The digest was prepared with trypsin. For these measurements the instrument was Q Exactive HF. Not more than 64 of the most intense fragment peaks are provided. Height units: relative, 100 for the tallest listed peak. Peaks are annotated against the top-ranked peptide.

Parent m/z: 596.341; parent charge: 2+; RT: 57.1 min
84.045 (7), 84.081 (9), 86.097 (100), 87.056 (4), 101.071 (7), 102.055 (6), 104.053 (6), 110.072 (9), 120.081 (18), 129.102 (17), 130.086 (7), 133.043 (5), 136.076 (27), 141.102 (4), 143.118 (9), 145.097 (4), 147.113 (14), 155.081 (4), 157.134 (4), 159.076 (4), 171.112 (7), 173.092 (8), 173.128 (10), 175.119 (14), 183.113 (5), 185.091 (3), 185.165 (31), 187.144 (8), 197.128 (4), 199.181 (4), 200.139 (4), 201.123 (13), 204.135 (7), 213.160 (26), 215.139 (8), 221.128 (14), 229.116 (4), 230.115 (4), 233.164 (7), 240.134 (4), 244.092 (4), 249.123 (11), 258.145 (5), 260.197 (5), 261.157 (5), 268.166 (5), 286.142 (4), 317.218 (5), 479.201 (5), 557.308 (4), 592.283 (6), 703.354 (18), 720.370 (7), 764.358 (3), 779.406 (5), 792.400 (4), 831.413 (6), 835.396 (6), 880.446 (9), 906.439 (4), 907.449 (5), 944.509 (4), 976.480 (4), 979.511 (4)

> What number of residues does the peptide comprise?
Residue count: 12.

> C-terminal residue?
Lysine, K.

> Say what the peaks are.
147.11  y1 +K
204.14  y2 +G
317.22  y3 +I
779.41  y8
880.45  y9 +T
979.51  y10 +V
213.16  b2 +VL
129.10  y1-18
130.09  y1-17
185.17  a2
143.12  IG-28 internal
159.08  TG internal
171.11  IG internal
173.13  VT-28 internal
183.11  VT-18 internal
201.12  VT internal
230.12  TGA internal
240.13  VTG-18 internal
258.15  VTG internal
84.08  imm K-17
86.10  imm L/I
87.06  imm N
136.08  imm Y

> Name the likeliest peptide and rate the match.
1. VLVTGANGYIGK: almost certain

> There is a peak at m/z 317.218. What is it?
Ion: y3. m/z: 317.218. Corresponds to the last 3 residues (IGK), charge 1+.

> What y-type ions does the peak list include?
y1, y2, y3, y8, y9 and y10.

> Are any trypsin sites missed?
It has none.

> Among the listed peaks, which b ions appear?
b2.